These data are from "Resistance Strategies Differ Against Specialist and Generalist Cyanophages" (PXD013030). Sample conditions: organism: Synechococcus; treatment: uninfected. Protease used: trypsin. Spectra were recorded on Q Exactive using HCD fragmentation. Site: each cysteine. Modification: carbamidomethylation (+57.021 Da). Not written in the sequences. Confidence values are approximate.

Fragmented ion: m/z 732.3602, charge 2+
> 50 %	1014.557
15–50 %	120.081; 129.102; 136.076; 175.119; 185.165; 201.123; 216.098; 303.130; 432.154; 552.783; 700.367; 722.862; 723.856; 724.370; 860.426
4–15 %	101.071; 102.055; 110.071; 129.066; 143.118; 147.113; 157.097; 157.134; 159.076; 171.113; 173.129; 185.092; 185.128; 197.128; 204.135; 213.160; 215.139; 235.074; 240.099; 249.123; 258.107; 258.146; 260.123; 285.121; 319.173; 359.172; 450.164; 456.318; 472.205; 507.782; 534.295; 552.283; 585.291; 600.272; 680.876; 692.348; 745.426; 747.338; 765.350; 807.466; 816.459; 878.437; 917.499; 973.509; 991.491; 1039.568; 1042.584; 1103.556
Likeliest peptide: TNSM[+15.9949]PTAAELLGSR (0.99)
PTMs: oxidation on M4
Calculated mass: 1462.7086 Da
Error: -1.9 ppm
Bond coverage: 8 of 13
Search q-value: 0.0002
Observed mass: 1462.706 Da
Fragment annotation:
| m/z | ion |
|---|---|
| 1014.557 | y10 |
| 175.119 | y1 |
| 216.098 | b2 |
| 700.367 | precursor-64^2+ |
| 303.130 | b3 |
| 432.154 | b4-18 |
| 723.856 | precursor-17^2+ |
| 507.782 | y10^2+ |
| 285.121 | b3-18 |
| 745.426 | y7 |
| 816.459 | y8 |
| 319.173 | y3 |
| 450.164 | b4 |
| 258.146 | int LGS |
| 102.055 | E immonium |
| 917.499 | y9 |